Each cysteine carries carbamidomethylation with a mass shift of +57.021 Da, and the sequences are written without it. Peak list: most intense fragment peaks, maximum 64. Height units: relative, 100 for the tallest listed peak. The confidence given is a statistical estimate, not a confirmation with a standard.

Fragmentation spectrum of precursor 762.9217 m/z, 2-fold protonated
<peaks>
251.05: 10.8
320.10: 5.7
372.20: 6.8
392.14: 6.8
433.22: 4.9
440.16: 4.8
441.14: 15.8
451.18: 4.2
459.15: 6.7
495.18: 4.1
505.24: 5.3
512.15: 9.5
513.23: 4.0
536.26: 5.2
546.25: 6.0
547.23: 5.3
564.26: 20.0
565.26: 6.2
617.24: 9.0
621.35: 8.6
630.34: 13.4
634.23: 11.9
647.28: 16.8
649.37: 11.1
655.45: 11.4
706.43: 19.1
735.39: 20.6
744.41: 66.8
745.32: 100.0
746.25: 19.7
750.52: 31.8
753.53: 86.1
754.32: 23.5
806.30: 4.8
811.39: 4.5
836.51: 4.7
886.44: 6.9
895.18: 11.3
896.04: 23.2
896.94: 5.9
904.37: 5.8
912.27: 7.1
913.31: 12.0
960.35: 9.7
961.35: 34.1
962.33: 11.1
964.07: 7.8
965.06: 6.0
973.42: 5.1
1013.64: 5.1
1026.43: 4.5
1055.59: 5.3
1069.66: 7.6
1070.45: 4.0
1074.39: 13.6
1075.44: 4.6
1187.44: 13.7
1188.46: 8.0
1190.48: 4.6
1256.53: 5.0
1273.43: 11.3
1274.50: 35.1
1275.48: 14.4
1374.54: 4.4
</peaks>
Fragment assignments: 904.37: y7, 961.35: y8, 1074.39: y9, 1187.44: y10, 1274.50: y11, 706.43: y12++, 251.05: b2, 451.18: b4, 564.26: b5, 621.35: b6, 1190.48: b10, 1374.54: b12, 886.44: y7-H2O, 1256.53: y11-H2O, 320.10: b3-H2O, 433.22: b4-H2O, 546.25: b5-H2O, 536.26: a5, 753.53: parent-H2O++, 565.26: b5 iso1, 962.33: y8 iso1, 1075.44: y9 iso1, 1188.46: y10 iso1, 1275.48: y11 iso1
Matches:
#1 LHSLLGDYYQAIK[Label:2H(4)] (prob. 99%)
Mods: a SILAC label on K13
Calculated mass: 1523.8286 Da
Bond coverage: 8 of 12
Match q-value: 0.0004
Protein's organism: Homo sapiens
Measured neutral mass: 1523.829 Da
Order taken from the database: D7-Q10, A11-I12

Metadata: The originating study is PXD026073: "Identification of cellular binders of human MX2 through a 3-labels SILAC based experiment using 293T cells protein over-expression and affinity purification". The specimen is from Homo sapiens. Conditions of this sample: strain: 293T; material: cell lysate; extract: streptavidin affinity purification. Proteins were cut into peptides with trypsin. Analysis was carried out on LTQ Orbitrap Velos. Fragment tolerance: 0.5 m/z.